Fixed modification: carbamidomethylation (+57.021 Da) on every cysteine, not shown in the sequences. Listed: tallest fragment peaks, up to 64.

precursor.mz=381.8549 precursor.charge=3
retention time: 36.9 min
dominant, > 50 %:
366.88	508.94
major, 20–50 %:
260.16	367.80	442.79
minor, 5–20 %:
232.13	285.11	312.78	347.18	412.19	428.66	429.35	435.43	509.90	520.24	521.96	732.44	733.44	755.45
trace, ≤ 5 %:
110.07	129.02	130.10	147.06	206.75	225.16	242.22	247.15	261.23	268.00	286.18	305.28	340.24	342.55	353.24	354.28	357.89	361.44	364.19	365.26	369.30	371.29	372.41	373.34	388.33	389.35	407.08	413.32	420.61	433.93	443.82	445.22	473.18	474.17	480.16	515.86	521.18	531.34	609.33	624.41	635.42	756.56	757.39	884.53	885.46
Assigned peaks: y1 +K = 147.06, y2 +I = 260.16, y4 +ME = 520.24, y6 +PD = 732.44, y6++ = 366.88, y7++ +H = 435.43, y8++ +F = 508.94, b3 +[+26.0157]-TFH = 412.19, b5 +PD = 624.41, b5++ = 312.78, b6 +M = 755.45, b7 +E = 884.53, b7++ = 442.79, y2-H2O = 242.22, imm H = 110.07, b3 isotope = 413.32, y4 isotope = 521.18, y6 isotope = 733.44, b6 isotope = 756.56, b7 isotope = 885.46
Peptide call: [+26.0157]-TFHPDMEIK [85%]
Modifications: an acetaldehyde adduct on the N-terminus | Error: -0.1 ppm | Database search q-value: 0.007 | Observed mass: 1142.543 Da | Stretches of unproven order: P4-D5

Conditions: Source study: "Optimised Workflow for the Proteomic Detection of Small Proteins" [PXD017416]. Origin (species): Bacillus subtilis subsp. subtilis str. 168. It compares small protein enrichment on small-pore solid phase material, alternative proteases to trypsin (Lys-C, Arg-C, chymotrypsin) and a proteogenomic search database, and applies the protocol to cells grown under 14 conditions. Sample details: strain: 168 trp+; material: cells (intracellular proteins); extract: Arg-C digest; method: LTQ Orbitrap Elite, CID. The peptides come from proteins digested with trypsin. For these spectra the fragmentation method was CID. Low-resolution MS/MS; allow 0.5 m/z on fragment masses.